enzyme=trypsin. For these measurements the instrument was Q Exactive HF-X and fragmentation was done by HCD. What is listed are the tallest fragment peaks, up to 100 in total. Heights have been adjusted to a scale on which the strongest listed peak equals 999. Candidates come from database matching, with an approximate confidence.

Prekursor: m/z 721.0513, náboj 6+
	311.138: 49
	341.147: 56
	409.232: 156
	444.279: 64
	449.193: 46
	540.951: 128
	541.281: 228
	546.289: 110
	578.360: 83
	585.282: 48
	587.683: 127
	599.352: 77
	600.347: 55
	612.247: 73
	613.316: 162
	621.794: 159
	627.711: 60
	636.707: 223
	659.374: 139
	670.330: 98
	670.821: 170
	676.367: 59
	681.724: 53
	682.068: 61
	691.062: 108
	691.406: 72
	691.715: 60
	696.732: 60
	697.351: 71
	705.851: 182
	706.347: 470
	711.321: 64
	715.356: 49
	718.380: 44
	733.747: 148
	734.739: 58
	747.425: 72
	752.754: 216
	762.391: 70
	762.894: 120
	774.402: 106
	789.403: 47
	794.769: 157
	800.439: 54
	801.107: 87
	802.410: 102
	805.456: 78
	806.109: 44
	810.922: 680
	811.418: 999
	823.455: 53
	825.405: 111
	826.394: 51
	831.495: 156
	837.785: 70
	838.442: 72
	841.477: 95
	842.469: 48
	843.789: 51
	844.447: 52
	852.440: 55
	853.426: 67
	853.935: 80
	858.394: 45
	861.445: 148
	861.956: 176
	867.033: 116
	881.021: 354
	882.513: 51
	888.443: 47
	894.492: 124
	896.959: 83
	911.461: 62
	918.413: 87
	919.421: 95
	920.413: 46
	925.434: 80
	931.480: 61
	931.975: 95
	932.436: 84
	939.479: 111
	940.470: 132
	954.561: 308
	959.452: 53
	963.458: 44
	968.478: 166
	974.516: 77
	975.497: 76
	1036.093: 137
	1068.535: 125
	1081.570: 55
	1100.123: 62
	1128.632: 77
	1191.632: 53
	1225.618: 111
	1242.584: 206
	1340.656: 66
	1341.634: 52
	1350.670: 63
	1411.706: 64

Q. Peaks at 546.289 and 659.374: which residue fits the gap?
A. Taking the difference yields 113.085, in agreement with leucine or isoleucine (L/I), residue mass 113.084.

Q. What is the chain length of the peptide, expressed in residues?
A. Number of residues: 39.

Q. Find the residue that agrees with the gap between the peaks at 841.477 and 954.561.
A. Taking the difference yields 113.084, in agreement with leucine or isoleucine (L/I), residue mass 113.084.

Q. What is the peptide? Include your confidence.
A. RDTLLLELKRTPPAGVFYQGWSATPIANGSLGHDIHHPR (very high, 99%)

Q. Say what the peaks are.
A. 409.232 -> y3, 546.289 -> y4, 659.374 -> y5, 774.402 -> y6, 911.461 -> y7, 968.478 -> y8, 1081.570 -> y9, 541.281 -> y9++, 1225.618 -> y11, 613.316 -> y11++, 670.330 -> y12++, 705.851 -> y13++, 762.391 -> y14++, 810.922 -> y15++, 540.951 -> y15+++, 861.445 -> y16++, 896.959 -> y17++, 940.470 -> y18++, 599.352 -> b5, 841.477 -> b7, 954.561 -> b8, 831.495 -> b15++, 881.021 -> b16++, 587.683 -> b16+++, 636.707 -> b17+++, 1036.093 -> b18++, 691.062 -> b18+++, 1100.123 -> b19++, 733.747 -> b19+++, 1128.632 -> b20++, 752.754 -> b20+++, 843.789 -> b22+++, 802.410 -> y15-NH3++, 852.440 -> y16-H2O++, 888.443 -> y17-NH3++, 931.480 -> y18-H2O++, 931.975 -> y18-NH3++, 1350.670 -> y25-NH3++, 311.138 -> int(FY), 762.894 -> y14++ iso1, 811.418 -> y15++ iso1

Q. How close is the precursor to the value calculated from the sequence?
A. The calculated m/z comes out at 721.0518, for an error of -0.6 ppm.